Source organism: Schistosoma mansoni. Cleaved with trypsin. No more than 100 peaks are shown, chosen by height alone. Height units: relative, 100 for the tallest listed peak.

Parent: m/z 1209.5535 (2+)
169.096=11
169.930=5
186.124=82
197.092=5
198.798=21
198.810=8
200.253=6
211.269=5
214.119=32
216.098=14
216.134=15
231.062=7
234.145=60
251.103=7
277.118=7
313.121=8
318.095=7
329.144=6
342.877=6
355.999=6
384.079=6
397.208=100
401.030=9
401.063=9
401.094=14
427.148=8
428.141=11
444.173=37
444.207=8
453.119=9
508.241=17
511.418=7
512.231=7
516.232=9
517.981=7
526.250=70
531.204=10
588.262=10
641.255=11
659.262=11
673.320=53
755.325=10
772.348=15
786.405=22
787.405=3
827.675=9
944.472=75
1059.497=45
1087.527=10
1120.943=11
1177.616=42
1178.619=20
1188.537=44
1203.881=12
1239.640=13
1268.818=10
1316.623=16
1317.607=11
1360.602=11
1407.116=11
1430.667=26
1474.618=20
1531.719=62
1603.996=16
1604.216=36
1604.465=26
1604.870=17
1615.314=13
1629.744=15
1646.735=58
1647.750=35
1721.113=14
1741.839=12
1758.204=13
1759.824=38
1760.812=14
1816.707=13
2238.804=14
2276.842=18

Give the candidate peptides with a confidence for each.
NVDDSQLDTNKEDGTLFEYSK
Probability correct: 0.99

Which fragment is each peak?
186.124 = a2; 197.092 = b2-NH3; 214.119 = b2; 216.098 = int. SQ; 216.134 = y2-H2O; 231.062 = int. DD; 234.145 = y2; 251.103 = int. YS; 277.118 = int. FE; 318.095 = int. DDS; 329.144 = b3; 397.208 = y3; 427.148 = b4-NH3; 444.173 = b4; 444.207 = int. DSQL; 508.241 = y4-H2O; 526.250 = y4; 531.204 = b5; 641.255 = b6-H2O; 659.262 = b6; 673.320 = y5; 755.325 = b7-NH3; 772.348 = b7; 786.405 = y6; 787.405 = y6 isotope; 944.472 = y8; 1059.497 = y9; 1188.537 = y10; 1316.623 = y11; 1430.667 = y12; 1474.618 = b13; 1531.719 = y13; 1629.744 = y14-NH3; 1646.735 = y14; 1647.750 = y14 isotope; 1741.839 = y15-H2O; 1759.824 = y15

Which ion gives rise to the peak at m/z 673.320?
The peak at m/z 673.320 is y5: the last 5 residues (FEYSK), charge 1+.

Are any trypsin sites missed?
Yes; the enzyme missed 1, after K11.

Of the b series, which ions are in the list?
b2, b3, b4, b5, b6, b7 and b13.